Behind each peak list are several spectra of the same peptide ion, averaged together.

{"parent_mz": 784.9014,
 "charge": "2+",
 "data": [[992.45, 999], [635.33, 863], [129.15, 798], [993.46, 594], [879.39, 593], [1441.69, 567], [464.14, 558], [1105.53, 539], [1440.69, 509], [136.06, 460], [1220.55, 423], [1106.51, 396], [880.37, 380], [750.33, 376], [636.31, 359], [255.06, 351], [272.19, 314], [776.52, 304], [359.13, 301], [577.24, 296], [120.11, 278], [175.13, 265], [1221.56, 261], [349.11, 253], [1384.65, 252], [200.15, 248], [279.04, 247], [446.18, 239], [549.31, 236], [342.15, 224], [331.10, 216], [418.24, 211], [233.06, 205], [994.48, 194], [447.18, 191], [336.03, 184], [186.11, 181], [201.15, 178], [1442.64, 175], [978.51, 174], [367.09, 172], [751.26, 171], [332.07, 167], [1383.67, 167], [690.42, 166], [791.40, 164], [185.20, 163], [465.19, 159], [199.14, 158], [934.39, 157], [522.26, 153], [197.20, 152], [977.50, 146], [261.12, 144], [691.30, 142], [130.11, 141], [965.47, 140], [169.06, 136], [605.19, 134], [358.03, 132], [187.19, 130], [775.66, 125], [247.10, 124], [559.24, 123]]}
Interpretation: KGYDIIEDLYSPR 99%
Monoisotopic mass: 1567.7882 Da
Residues whose order the peaks leave open: none
Fragment matches: 136.06 (immonium Y), 169.06 (b2-NH3), 175.13 (y1), 186.11 (b2), 255.06 (y2-NH3), 272.19 (y2), 331.10 (b3-H2O), 342.15 (y3-NH3), 349.11 (b3), 359.13 (y3), 446.18 (b4-H2O), 464.14 (b4), 465.19 (b4 M+1), 522.26 (y4), 549.31 (a5), 559.24 (b5-H2O), 577.24 (b5), 635.33 (y5), 636.31 (y5 M+1), 690.42 (b6), 750.33 (y6), 751.26 (y6 M+1), 775.66 (precursor-H2O^2), 791.40 (a7), 879.39 (y7), 880.37 (y7 M+1), 934.39 (b8), 992.45 (y8), 993.46 (y8 M+1), 1105.53 (y9), 1106.51 (y9 M+1), 1220.55 (y10), 1221.56 (y10 M+1), 1383.67 (y11), 1440.69 (y12), 1441.69 (y12 M+1)

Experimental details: The sample comes from Zea mays. Note that fragmentation was by HCD. Fragment m/z values are accurate only to about 0.5.